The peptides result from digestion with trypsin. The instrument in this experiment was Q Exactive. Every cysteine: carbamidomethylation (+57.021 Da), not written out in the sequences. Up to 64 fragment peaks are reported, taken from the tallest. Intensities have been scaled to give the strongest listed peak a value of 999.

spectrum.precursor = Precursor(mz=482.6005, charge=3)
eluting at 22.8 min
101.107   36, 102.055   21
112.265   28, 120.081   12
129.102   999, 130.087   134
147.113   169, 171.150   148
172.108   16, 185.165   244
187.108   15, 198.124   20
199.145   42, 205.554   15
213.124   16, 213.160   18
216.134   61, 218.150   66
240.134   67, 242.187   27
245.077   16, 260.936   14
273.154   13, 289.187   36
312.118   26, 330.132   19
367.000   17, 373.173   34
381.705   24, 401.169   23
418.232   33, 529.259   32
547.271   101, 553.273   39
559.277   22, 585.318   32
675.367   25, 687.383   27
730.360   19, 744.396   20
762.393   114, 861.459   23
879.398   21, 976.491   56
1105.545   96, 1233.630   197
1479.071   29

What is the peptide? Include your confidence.
VLKEDVSKEEAAK, probability 99%

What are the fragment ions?
m/z 129.102: y1-H2O
m/z 185.165: a2
m/z 1233.630: y11
m/z 147.113: y1
m/z 130.087: y1-NH3
m/z 762.393: y7
m/z 547.271: y5
m/z 1105.545: y10
m/z 218.150: y2
m/z 216.134: internal-SK
m/z 976.491: y9
m/z 553.273: y10²⁺
m/z 101.107: immonium K
m/z 289.187: y3
m/z 373.173: internal-KED
m/z 418.232: y4
m/z 529.259: y5-H2O
m/z 585.318: b5
m/z 242.187: internal-LK
m/z 312.118: internal-EEA-H2O
m/z 675.367: y6
m/z 381.705: y7²⁺
m/z 861.459: y8
m/z 401.169: internal-EEAA
m/z 102.055: immonium E
m/z 198.124: internal-SK-H2O
m/z 744.396: y7-H2O
m/z 330.132: internal-EEA
m/z 213.160: b2
m/z 245.077: internal-ED
m/z 187.108: internal-VS

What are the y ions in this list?
y1, y2, y3, y4, y5, y6, y7, y8, y9, y10 and y11.

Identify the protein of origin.
Large ribosomal subunit protein bL12 (rplL, S5ZY58, Treponema pedis), residues 101 to 113.